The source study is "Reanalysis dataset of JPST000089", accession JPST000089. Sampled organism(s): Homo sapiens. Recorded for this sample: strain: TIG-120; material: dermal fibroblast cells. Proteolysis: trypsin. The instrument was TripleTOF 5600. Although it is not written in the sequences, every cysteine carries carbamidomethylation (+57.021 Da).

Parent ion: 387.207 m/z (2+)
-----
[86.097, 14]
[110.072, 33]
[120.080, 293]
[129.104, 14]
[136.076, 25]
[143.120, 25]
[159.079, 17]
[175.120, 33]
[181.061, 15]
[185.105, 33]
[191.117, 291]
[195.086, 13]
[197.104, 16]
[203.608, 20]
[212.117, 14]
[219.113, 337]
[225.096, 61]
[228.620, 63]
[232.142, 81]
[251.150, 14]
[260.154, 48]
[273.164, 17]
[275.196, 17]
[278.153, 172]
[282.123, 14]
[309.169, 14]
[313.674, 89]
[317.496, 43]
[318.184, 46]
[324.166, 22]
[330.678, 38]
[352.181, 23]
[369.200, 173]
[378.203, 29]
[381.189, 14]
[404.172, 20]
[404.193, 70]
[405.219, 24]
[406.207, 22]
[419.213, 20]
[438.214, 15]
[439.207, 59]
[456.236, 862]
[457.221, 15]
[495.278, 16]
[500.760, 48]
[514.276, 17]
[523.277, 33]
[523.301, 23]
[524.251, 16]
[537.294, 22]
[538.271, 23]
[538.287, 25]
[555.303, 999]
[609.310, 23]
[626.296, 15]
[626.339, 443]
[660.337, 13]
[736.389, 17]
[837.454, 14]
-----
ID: AFVSHGR
ID confidence: 60%
Also possible: AFSVHGR (10%); something unlisted (30%)
The order of two neighbouring residues is in doubt.
Measured neutral mass: 772.399 Da
Assigned peaks for the leading candidate:
imm H: 110.072
imm F: 120.080
y(1)+: 175.120
a(2)+: 191.117
b(2)+: 219.113
y(4)++: 228.620
y(2)+: 232.142
y(5)++: 278.153
int SHG: 282.123
b(3)+: 318.184
int VSH: 324.166
y(3)+: 369.200
precursor-H2O++: 378.203
int VSHG: 381.189
b(4)+: 405.219
y(4)-H2O+: 438.214
y(4)-NH3+: 439.207
y(4)+: 456.236
y(5)-H2O+: 537.294
y(5)-NH3+: 538.271
y(5)+: 555.303